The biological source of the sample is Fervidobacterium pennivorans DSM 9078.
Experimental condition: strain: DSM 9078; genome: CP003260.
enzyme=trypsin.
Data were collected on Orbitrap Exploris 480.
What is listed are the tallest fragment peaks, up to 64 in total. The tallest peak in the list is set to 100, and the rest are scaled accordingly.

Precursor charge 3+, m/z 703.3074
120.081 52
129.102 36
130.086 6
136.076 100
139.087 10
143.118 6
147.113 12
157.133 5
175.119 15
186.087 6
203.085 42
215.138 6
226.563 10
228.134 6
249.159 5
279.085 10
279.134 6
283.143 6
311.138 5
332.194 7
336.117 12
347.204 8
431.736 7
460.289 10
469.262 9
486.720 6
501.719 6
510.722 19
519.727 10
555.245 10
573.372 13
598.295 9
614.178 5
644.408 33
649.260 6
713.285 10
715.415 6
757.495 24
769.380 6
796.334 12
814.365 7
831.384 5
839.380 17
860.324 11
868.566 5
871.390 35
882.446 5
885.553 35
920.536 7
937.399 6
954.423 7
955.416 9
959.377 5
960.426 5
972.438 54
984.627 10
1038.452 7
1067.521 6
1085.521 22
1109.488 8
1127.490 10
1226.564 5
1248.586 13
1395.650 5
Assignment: MM[Oxidation]GYDVFYLTGTDEHGQK
Certainty: weak, 55%
Could also be: M[Oxidation]MGYDVFYLTGTDEHGQK (weak, 40%)
From protein: Methionine--tRNA ligase (metG, H9UC66); Location: 37-54; Precursor neutral mass: 2106.900 Da
Peak labels (best match): immonium F 120.081; y1-H2O 129.102; y1-NH3 130.086; immonium Y 136.076; y1 147.113; int. GQ 186.087; int. LT 215.138; b2 279.085; int. FY-CO 283.143; int. FY 311.138; y3 332.194; int. GYD 336.117; y9^2 486.720; y5 598.295; b7-CH4SO 796.334; y7 814.365; b7 860.324; y8 871.390; y9-H2O 954.423; y9-NH3 955.416; y9 972.438; y10-H2O 1067.521; y10 1085.521; y11 1248.586; y12 1395.650